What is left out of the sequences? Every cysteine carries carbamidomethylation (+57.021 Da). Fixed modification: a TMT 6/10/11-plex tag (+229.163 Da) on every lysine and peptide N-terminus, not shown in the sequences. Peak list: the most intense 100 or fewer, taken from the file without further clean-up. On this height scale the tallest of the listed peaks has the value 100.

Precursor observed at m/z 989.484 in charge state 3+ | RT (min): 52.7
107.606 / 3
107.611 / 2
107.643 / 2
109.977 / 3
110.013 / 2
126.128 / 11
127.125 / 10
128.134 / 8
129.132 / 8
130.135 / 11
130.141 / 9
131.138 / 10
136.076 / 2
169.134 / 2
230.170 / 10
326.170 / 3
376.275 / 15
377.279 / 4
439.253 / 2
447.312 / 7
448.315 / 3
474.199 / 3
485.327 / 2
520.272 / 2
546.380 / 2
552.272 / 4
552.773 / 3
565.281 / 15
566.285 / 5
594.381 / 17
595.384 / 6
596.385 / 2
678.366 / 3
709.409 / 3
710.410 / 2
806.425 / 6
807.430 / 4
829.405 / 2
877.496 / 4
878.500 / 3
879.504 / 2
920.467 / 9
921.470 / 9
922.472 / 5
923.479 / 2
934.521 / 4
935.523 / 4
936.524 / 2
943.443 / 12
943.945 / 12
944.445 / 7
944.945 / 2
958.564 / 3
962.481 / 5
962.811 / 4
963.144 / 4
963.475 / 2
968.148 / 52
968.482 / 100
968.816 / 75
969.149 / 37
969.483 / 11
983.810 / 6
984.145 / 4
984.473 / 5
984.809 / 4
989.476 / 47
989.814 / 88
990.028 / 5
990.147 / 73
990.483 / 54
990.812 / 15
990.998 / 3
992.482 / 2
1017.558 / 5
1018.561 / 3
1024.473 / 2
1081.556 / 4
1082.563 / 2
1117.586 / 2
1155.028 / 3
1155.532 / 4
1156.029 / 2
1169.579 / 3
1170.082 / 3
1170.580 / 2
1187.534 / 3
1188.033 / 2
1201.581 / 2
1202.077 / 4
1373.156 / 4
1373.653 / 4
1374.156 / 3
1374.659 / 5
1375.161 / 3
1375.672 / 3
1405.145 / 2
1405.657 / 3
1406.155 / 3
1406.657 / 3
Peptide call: GYDLQNPVEENIFDM[+15.9949]GPADFAK with a sodium ion in place of a proton (+21.982 Da); the site is not settled (0.90)
Observed mass: 2965.430 Da
Fragment annotation:
968.482: prec-CH4SO^3+ isotope
989.814: prec^3+ isotope
968.816: prec-CH4SO^3+ 2nd isotope
990.147: prec^3+ 2nd isotope
990.483: prec^3+ 3rd isotope
968.148: prec-CH4SO^3+
989.476: prec^3+
969.149: prec-CH4SO^3+ 3rd isotope
594.381: y3
565.281: b3
376.275: y1
130.135: reporter
126.128: reporter
131.138: reporter
127.125: reporter
230.170: whole tag
130.141: reporter
920.467: b6
921.470: b6 isotope
129.132: reporter
128.134: reporter
447.312: y2
595.384: y3 isotope
983.810: prec-NH3^3+
806.425: b5
1017.558: y8-CH4SO
566.285: b3 isotope
984.473: prec-NH3^3+ 2nd isotope
922.472: b6 2nd isotope
984.145: prec-NH3^3+ isotope
984.809: prec-NH3^3+ 3rd isotope
1202.077: y19^2+ isotope
935.523: y7 isotope
807.430: b5 isotope
377.279: y1 isotope
1081.556: y8
877.496: y6
934.521: y7
326.170: PVE internal
1170.082: y19-CH4SO^2+ isotope
448.315: y2 isotope
1169.579: y19-CH4SO^2+
709.409: y4
678.366: b4
1018.561: y8-CH4SO isotope
878.500: y6 isotope
1201.581: y19^2+
923.479: b6 3rd isotope
136.076: immonium Y
936.524: y7 2nd isotope
879.504: y6 2nd isotope
1082.563: y8 isotope
1170.580: y19-CH4SO^2+ 2nd isotope
596.385: y3 2nd isotope
710.410: y4 isotope
439.253: y6^2+

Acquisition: Origin (species): Oceanidesulfovibrio marinus. Experimental condition: run type: fraction series; strain: CS1; material: cells. The proteins were cleaved with trypsin. Acquisition details: instrument Q Exactive Plus, fragmentation HCD.